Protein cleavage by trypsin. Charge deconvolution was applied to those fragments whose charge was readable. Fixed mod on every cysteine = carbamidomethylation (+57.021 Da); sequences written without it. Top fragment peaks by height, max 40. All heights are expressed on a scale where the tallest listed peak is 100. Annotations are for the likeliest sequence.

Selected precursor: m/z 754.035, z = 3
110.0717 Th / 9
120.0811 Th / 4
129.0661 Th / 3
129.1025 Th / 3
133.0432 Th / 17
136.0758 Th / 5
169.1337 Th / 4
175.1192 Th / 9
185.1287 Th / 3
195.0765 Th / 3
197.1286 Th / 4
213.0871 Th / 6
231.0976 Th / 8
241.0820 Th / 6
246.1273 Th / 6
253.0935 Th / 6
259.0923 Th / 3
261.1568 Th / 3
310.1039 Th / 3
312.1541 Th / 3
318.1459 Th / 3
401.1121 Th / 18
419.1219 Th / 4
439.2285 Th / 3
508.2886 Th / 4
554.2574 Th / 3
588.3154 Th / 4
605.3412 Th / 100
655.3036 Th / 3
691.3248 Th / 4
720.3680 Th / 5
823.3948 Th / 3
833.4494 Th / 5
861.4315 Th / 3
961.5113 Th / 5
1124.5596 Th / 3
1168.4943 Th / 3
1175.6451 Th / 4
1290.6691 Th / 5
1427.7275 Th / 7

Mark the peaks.
y1 +R at 175.1192, y4 +GYL at 508.2886, y5 +P at 605.3412, y6 +D at 720.3680, y7 +L at 833.4494, y8 +Q at 961.5113, y10 +TL at 1175.6451, y11 +D at 1290.6691, y12 +H at 1427.7275, b2 +EE at 259.0923, b3 +C at 419.1219, b2-H2O at 241.0820, b3-H2O at 401.1121, b10-H2O at 1168.4943, a2 at 231.0976, int(DP) at 213.0871, int(HD) at 253.0935, int(PGY) at 318.1459, int(STIH) at 439.2285, imm H at 110.0717, imm C(cam) at 133.0432, imm Y at 136.0758

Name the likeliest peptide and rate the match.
{"EECISTIHDTLQLDPGYLR": "99%"}

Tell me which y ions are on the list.
y1, y4, y5, y6, y7, y8, y10, y11 and y12.

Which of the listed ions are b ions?
b2 and b3.